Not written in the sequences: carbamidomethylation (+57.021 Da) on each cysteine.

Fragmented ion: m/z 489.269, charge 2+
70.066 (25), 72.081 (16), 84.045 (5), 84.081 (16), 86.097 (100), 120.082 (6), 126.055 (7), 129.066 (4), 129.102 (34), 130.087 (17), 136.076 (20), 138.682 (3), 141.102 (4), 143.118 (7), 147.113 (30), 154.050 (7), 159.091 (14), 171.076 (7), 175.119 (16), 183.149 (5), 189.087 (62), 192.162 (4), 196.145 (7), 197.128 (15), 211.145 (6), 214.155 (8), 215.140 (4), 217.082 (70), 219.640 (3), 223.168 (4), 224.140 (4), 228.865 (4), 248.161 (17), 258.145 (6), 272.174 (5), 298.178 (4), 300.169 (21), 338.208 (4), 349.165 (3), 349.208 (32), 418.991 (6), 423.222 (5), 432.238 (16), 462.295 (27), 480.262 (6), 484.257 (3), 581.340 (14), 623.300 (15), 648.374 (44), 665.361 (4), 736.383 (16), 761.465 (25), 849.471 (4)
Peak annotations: [(147.113, "y1 +K"), (248.161, "y2 +T"), (349.208, "y3 +T"), (462.295, "y4 +L"), (648.374, "y5 +W"), (761.465, "y6 +I"), (217.082, "b2 +SE"), (129.102, "y1-H2O"), (130.087, "y1-NH3"), (189.087, "a2"), (480.262, "parent-H2O(2+)"), (197.128, "int(LT-H2O)"), (215.140, "int(LT)"), (300.169, "int(IW)"), (84.045, "immonium E-H2O"), (84.081, "immonium K-NH3"), (86.097, "immonium L/I"), (159.091, "immonium W")]
Best match: SEIWLTTK, 0.99
Modified residues: none | Neutral mass: 976.523 Da

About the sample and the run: The sample analysed here came from Verticillium dahliae JR2. Recorded for this sample: strain: JR2; material: mycelium; medium: potato dextrose medium; time: 72 h growth; extract: GFP-Trap affinity pull-down. Proteolysis: trypsin. MS/MS acquired on Q Exactive HF. The peak lists were processed by MaxQuant, which moves fragments of known charge to their 1+ m/z.